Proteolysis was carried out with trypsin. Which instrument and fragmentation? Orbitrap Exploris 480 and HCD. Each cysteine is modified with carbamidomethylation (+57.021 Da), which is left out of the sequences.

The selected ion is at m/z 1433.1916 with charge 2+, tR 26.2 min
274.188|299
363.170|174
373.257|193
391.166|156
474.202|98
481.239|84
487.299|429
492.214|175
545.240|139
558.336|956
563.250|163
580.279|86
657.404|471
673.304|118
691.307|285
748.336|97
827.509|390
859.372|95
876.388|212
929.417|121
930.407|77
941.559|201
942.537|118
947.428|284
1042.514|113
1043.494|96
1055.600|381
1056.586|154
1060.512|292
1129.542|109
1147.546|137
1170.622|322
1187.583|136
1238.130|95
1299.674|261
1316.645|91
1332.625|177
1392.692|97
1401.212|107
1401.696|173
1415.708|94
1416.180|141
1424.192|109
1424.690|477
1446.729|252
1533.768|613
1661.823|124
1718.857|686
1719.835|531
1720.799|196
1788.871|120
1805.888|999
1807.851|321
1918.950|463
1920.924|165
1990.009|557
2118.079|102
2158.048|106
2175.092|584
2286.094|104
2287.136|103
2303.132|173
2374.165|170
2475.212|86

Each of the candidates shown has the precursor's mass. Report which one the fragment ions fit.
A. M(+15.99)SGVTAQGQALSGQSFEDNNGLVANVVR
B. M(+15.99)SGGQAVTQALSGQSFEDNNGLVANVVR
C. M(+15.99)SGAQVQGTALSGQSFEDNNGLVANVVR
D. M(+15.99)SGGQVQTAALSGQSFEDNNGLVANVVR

A. Match counts for b and y ions: 34 for A, 24 for B, 22 for C and 22 for D.

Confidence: 95%
Ions assigned:
- y17, 1805.89
- y5, 558.34
- y16, 1718.86
- y14, 1533.77
- y21, 2175.09
- y19, 1990.01
- precursor-NH3 2+, 1424.69
- y6, 657.40
- y18, 1918.95
- y4, 487.30
- y8, 827.51
- y10, 1055.60
- y11, 1170.62
- y2, 274.19
- b11, 1060.51
- b7, 691.31
- b10, 947.43
- y12, 1299.67
- y13, 1446.73
- b9, 876.39
- y9, 941.56
- y3, 373.26
- b14, 1332.63
- b5, 492.21
- a4, 363.17
- y22, 2303.13
- y23, 2374.17
- b6, 563.25
- b4, 391.17
- b6-H2O, 545.24
- b12, 1147.55
- y23 2+, 1187.58
- y15, 1661.82
- b10-H2O, 929.42
- y17-NH3, 1788.87
- b7-H2O, 673.30
- b11-H2O, 1042.51
- b12-H2O, 1129.54
- precursor-H2O 2+, 1424.19
- y21-NH3, 2158.05
- y22-NH3, 2286.09
- y20, 2118.08
- b5-H2O, 474.20
- b8, 748.34
- b11-NH3, 1043.49
- b9-NH3, 859.37
- y24 2+, 1238.13
- y24, 2475.21
- b10-NH3, 930.41